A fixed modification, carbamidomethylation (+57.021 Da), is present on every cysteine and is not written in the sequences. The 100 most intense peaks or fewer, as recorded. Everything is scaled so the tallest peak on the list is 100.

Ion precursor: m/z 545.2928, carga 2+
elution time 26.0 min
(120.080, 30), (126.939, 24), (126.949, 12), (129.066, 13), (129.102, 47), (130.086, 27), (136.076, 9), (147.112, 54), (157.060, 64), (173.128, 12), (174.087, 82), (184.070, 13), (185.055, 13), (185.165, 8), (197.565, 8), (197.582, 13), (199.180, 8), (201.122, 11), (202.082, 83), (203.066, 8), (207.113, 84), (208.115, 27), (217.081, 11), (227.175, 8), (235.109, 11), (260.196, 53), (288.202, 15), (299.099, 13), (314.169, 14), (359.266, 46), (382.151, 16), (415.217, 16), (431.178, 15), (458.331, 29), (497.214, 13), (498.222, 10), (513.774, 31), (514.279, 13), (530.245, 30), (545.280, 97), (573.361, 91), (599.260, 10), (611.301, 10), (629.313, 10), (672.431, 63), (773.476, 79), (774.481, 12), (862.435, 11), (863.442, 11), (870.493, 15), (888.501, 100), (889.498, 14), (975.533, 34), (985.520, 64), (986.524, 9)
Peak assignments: 888.501: y8, 573.361: y5, 202.082: b2, 174.087: a2, 773.476: y7, 672.431: y6, 147.112: y1, 260.196: y2, 129.102: y1-H2O, 359.266: y3, 975.533: y9, 458.331: y4, 130.086: y1-NH3, 415.217: internal-TVDV, 870.493: y8-H2O, 431.178: internal-DTVD, 314.169: internal-VDV, 889.498: y8 iso1, 185.055: b2-NH3, 184.070: b2-H2O, 299.099: b3-H2O, 173.128: internal-TV-CO, 774.481: y7 iso1, 217.081: internal-DT, 201.122: internal-TV, 203.066: internal-SD
Peptide: NSDTVDVVIK, probability 0.99
Modifications: none; Elemental formula: C46H80N12O18; Theoretical neutral mass: 1088.5714 Da; Mass error: -0.3 ppm; Cleavages seen: 9 of 9; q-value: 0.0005; Residues the ladder does not order: none

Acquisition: Proteolysis was carried out with trypsin. The data were collected using HCD fragmentation.